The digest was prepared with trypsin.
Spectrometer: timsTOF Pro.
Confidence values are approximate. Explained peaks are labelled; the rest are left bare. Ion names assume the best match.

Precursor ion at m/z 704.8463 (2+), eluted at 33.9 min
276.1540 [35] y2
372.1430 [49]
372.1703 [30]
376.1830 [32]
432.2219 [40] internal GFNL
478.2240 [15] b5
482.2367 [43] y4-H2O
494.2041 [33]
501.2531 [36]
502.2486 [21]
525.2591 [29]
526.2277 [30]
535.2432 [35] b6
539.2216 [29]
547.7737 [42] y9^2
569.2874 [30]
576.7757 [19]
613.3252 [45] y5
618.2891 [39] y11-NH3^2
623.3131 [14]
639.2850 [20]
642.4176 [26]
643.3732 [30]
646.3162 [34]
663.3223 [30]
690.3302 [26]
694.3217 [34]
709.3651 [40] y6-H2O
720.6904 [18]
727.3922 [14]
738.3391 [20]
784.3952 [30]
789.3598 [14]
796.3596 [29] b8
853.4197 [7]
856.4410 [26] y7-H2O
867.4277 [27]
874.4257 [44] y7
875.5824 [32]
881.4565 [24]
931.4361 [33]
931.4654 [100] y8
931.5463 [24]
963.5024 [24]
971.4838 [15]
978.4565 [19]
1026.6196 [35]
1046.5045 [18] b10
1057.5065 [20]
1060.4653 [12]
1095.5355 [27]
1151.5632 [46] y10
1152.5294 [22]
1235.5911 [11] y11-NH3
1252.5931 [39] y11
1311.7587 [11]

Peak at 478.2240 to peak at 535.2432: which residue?
They sit 57.0192 apart, and that matches glycine (G) (residue mass 57.0215).

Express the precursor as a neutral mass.
1407.678 Da, calculated as (m/z − 1.00728) × 2.

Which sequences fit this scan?
GVTGYGFNLHSEK
Match probability: 99%

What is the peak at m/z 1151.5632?
m/z 1151.5632 is y10: the last 10 residues (GYGFNLHSEK), charge 1+.

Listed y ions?
y2, y5, y7, y8, y9, y10 and y11.